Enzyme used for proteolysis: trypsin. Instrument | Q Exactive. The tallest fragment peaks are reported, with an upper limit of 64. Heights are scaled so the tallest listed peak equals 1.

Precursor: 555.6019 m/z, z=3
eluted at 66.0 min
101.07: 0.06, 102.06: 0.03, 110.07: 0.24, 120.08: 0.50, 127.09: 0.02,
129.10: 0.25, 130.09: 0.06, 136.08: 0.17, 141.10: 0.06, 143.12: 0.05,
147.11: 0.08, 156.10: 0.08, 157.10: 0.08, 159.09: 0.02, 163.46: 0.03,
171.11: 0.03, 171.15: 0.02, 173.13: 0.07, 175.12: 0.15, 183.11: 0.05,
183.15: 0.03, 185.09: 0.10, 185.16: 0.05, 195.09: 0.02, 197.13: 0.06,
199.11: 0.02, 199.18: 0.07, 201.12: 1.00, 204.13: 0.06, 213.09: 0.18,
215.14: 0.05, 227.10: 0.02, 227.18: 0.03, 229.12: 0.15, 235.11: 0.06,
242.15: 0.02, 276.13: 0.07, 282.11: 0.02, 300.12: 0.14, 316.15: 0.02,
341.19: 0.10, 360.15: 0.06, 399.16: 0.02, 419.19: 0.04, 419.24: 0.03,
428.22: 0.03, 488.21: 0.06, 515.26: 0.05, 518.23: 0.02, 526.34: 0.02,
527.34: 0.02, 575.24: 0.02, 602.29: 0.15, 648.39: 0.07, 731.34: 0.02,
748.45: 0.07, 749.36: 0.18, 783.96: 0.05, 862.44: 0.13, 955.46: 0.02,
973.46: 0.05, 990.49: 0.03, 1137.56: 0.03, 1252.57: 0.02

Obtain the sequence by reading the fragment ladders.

For the precursor at m/z 555.6019 in charge state 3+, the neutral mass is 1663.784 Da.

y series (read from the C-terminus; start 19.018, water plus a proton):
y1 147.11: +128.09 = K
y2 204.13: +57.02 = G
y3 341.19: +137.06 = H
y4 428.22: +87.03 = S
y5 515.26: +87.04 = S
y6 602.29: +87.03 = S
y7 749.36: +147.07 = F
y8 862.44: +113.08 = L/I
y9 990.49: +128.05 = Q
Step from the last y ion to MH+: 674.30 = a gap that this step does not resolve

The b ions, taken from the N-terminus, build up from a proton (1.007):
b2 229.12: +228.11 = possibly D + L/I, or E + V, or M + P (order not shown)
b3 316.15: +87.03 = S

Given the precursor mass, the b ion at 316.15 and the y ion at 990.49 break bonds that are 359.16 apart: a gap that this step does not resolve

These steps get as far as [228.11 Da]S[359.16 Da]QLFSSSHGK, leaving the gaps open. L is written for L/I.

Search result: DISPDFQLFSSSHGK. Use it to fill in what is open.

The gap of 228.11 is DI, calculated 228.111.
The gap of 359.16 is PDF, calculated 359.148.
Whole peptide: calculated 1663.784 Da, measured 1663.784.

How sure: 99%
What each peak is: 201.12 (a2) | 120.08 (imm(F)) | 129.10 (y1-H2O) | 110.07 (imm(H)) | 749.36 (y7) | 213.09 (internal-PD) | 602.29 (y6) | 229.12 (b2) | 300.12 (internal-SPD) | 862.44 (y8) | 185.09 (internal-SP) | 341.19 (y3) | 157.10 (internal-SP-CO) | 147.11 (y1) | 276.13 (internal-FQ) | 360.15 (internal-PDF) | 130.09 (y1-NH3) | 101.07 (imm(Q)) | 235.11 (internal-FS) | 204.13 (y2) | 488.21 (internal-PDFQ) | 515.26 (y5) | 428.22 (y4) | 990.49 (y9) | 731.34 (b13++) | 316.15 (b3) | 195.09 (internal-HG) | 242.15 (internal-QL) | 399.16 (internal-SSSH) | 282.11 (internal-SPD-H2O)